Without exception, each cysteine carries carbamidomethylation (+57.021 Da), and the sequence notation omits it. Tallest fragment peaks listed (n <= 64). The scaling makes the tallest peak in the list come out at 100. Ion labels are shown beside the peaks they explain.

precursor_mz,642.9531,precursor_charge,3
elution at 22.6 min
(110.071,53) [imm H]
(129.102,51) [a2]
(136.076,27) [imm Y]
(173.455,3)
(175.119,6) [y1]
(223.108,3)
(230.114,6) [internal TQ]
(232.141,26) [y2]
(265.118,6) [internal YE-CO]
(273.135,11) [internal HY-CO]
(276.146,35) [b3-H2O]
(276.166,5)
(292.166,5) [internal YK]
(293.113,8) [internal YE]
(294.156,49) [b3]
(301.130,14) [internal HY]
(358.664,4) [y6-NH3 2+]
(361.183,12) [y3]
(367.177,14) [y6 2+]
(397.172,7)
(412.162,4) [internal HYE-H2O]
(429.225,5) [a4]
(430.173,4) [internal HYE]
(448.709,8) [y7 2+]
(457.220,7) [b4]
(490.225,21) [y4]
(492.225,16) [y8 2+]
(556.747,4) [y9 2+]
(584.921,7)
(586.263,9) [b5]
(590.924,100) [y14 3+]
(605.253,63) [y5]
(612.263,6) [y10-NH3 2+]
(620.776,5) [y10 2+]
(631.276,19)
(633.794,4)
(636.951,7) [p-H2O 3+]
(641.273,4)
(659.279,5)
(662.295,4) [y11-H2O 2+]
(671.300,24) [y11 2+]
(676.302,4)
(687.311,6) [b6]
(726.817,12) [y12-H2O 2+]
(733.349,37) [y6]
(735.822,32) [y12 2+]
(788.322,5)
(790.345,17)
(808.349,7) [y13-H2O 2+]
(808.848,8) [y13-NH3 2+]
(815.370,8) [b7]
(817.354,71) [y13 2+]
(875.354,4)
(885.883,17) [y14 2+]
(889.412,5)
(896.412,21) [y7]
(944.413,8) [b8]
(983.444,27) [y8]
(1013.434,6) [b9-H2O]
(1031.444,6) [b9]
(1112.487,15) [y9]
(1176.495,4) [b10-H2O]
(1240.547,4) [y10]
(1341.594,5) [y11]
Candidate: GVHYETQESYKDEEGR
Assignment confidence: 99%
PTMs: none | Theoretical neutral mass: 1925.8391 Da | Precursor mass error: -0.9 ppm | Matched intensity: 91% | Bond coverage: 14 of 15 | Neutral mass: 1925.837 Da

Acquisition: Species in the dataset: Sulfurospirillum multivorans and Sulfurospirillum cavolei NBRC 109482. Sample conditions: material: cells; extract: crude extract, short SDS gel cleanup. The proteins had been digested by trypsin. The mass spectrometer used was Orbitrap Fusion, with HCD as the fragmentation method.